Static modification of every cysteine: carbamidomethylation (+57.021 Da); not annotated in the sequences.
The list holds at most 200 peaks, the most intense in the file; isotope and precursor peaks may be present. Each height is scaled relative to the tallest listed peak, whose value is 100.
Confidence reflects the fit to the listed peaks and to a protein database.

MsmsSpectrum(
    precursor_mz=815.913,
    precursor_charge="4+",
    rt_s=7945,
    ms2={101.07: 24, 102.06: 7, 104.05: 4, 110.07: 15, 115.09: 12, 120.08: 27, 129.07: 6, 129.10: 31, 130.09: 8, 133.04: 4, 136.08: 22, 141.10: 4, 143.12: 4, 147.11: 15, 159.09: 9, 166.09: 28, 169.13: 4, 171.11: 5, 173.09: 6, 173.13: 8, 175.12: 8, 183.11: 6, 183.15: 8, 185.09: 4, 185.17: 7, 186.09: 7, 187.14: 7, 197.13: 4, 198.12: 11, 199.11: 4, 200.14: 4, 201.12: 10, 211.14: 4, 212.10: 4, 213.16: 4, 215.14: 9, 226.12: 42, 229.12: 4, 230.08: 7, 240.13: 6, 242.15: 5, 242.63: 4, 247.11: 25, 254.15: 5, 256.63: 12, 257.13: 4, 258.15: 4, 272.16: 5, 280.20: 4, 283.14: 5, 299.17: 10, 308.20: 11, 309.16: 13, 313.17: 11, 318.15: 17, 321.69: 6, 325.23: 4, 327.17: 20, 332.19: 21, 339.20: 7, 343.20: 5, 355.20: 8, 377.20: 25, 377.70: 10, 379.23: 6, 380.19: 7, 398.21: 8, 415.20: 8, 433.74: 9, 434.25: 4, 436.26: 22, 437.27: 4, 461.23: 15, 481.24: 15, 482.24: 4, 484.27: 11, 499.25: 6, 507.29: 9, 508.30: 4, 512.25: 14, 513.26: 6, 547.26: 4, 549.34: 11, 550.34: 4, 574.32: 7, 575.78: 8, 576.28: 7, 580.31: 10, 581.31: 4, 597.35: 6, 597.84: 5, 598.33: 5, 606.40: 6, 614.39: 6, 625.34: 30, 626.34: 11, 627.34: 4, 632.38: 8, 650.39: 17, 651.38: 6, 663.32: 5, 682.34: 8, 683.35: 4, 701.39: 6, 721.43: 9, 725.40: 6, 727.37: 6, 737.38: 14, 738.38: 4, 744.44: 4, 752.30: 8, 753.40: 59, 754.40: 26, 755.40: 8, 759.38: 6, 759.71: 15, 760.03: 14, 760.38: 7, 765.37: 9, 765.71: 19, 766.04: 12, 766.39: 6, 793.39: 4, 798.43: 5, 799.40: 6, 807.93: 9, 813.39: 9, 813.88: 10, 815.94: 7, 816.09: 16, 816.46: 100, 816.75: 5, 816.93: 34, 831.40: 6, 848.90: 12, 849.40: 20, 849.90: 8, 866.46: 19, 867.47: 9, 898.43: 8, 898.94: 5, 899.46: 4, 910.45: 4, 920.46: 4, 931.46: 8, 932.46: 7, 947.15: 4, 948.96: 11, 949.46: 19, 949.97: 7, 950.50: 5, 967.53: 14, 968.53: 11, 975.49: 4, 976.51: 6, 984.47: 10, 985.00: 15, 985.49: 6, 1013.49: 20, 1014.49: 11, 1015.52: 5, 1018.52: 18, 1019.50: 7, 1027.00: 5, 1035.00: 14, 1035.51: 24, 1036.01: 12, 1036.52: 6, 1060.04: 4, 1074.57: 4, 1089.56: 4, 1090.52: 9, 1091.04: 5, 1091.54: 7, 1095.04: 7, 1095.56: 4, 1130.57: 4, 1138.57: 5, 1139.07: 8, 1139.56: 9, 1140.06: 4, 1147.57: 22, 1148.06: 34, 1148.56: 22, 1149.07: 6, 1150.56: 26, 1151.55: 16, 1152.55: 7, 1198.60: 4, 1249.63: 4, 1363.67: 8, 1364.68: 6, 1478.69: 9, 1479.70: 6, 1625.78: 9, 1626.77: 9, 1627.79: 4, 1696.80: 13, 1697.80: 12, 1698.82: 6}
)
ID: VM[Oxidation]APPLQITPQTATVAFDNVHFEYIEGQK
Probability: 0.99
Runners-up: none in contention
Modifications: oxidation on M2 | Intensity explained: 57% | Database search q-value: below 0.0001 | Source protein: Iron-sulfur clusters transporter ABCB7, mitochondrial (Abcb7, Q61102) | Residues: 458-486 | Species: Mus musculus | Measured neutral mass: 3259.623 Da | Stretches of unproven order: V1-M2, I8-T9, P10-Q11, F22-E23, G27-Q28
Annotated peaks: 147.11 [y1] | 332.19 [y3] | 461.23 [y4] | 574.32 [y5] | 737.38 [y6] | 1013.49 [y8] | 1150.56 [y9] | 575.78 [y9++] | 1249.63 [y10] | 1363.67 [y11] | 682.34 [y11++] | 1478.69 [y12] | 1625.78 [y13] | 813.39 [y13++] | 1696.80 [y14] | 848.90 [y14++] | 898.43 [y15++] | 948.96 [y16++] | 984.47 [y17++] | 1035.00 [y18++] | 1147.57 [y20++] | 765.37 [y20+++] | 247.11 [b2] | 318.15 [b3] | 415.20 [b4] | 512.25 [b5] | 625.34 [b6] | 753.40 [b7] | 967.53 [b9] | 129.10 [y1-H2O] | 130.09 [y1-NH3] | 258.15 [y2-NH3] | 849.40 [y7-NH3] | 975.49 [y17-H2O++] | 1090.52 [y19-NH3++] | 1138.57 [y20-H2O++] | 183.11 [b2-CH4SO] | 254.15 [b3-CH4SO] | 950.50 [b9-NH3] | 597.35 [a6] | 725.40 [a7] | 143.12 [int(VA-CO)] | 171.11 [int(VA)] | 173.09 [int(TA)] | 173.13 [int(TV-CO)] | 183.15 [int(PL-CO)] | 186.09 [int(GQ)] | 187.14 [int(IT-CO)] | 197.13 [int(IT-H2O)] | 198.12 [int(PQ-CO)] | 199.11 [int(TP)] | 201.12 [int(TV)] | 211.14 [int(PL)] | 215.14 [int(IT)] | 226.12 [int(PQ)] | 242.15 [int(LQ)] | 272.16 [int(ATV)] | 308.20 [int(PPL)] | 309.16 [int(TPQ-H2O)] | 327.17 [int(TPQ)] | 339.20 [int(PLQ)] | 343.20 [int(QIT)] | 379.23 [int(APPL)] | 436.26 [int(PPLQ)] | 499.25 [int(PQTAT)] | 549.34 [int(PPLQI)] | 650.39 [int(PPLQIT)] | 101.07 [imm Q] | 102.06 [imm E] | 104.05 [imm M] | 110.07 [imm H] | 120.08 [imm F] | 136.08 [imm Y] | 550.34 [int(PPLQI) M+1] | 576.28 [y9++ M+1] | 626.34 [b6 M+1] | 738.38 [y6 M+1] | 754.40 [b7 M+1] | 755.40 [b7 M+2] | 949.46 [y16++ M+1] | 949.97 [y16++ M+2] | 968.53 [b9 M+1] | 1014.49 [y8 M+1] | 1035.51 [y18++ M+1] | 1036.01 [y18++ M+2] | 1139.07 [y20-H2O++ M+1] | 1139.56 [y20-H2O++ M+2] | 1140.06 [y20-H2O++ M+3] | 1148.06 [y20++ M+1] | 1148.56 [y20++ M+2] | 1151.55 [y9 M+1] | 1152.55 [y9 M+2] | 1364.68 [y11 M+1] | 1479.70 [y12 M+1] | 1626.77 [y13 M+1] | 1697.80 [y14 M+1]

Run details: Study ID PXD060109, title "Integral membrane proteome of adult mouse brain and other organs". The sample derives from Mus musculus. Conditions of this sample: genotype: wild type; material: heart; extract: integral membrane fraction (carbonate-extracted); time: adult. The sample was digested using trypsin.